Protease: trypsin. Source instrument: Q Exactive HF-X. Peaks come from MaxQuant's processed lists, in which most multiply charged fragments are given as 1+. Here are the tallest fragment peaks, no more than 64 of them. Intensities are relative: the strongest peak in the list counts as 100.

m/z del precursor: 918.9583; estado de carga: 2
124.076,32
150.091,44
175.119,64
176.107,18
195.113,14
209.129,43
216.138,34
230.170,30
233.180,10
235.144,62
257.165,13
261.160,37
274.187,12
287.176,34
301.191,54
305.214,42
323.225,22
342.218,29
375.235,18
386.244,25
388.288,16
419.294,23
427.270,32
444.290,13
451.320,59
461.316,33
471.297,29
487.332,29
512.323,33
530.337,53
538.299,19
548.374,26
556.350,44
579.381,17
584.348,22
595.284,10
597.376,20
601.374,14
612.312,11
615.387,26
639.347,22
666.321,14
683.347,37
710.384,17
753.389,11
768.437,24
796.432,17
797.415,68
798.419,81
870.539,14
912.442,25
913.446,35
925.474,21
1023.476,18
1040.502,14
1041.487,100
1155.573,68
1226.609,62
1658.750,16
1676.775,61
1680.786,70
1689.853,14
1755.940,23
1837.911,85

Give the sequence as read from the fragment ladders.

Taking the precursor at m/z 918.9583 with its charge of 2+, we get a neutral mass of 1835.902 Da.

y series | from C-terminus | start H2O + H+ (19.018):
y1 175.119: +156.101 = R
y2 274.187: +99.068 = V
y3 375.235: +101.048 = T
y4 538.299: +163.064 = Y
y5 639.347: +101.048 = T
y6 710.384: +71.037 = A
y7 797.415: +87.031 = S
y8 912.442: +115.027 = D
y9 1041.487: +129.045 = E
What is left from the last y ion to MH+: 795.42 = a stretch of undetermined residues

We read the b series from the N-terminus, starting from a proton (1.007):
b1 461.316: +460.309 = R with the terminal +304.21
b2 612.312: +150.996 = C(+47.98)
b3 683.347: +71.035 = A
b4 796.432: +113.085 = L/I
b5 925.474: +129.042 = E
b6 1040.502: +115.028 = D

Assigned peptide (tmtpro)-RC(triox)AIEDSATYTVR, theoretical mass 1835.901 Da. The mass differences alone cannot distinguish L from I.

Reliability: good
Interpreted peaks:
y1: 175.119
y2: 274.187
whole tag: 305.214
y3: 375.235
b1: 461.316
y4: 538.299
b2-NH3: 595.284
b2: 612.312
y5: 639.347
b3-NH3: 666.321
b3: 683.347
y6: 710.384
a4: 768.437
b4: 796.432
y7: 797.415
y8: 912.442
b5: 925.474
b6-NH3: 1023.476
b6: 1040.502
y9: 1041.487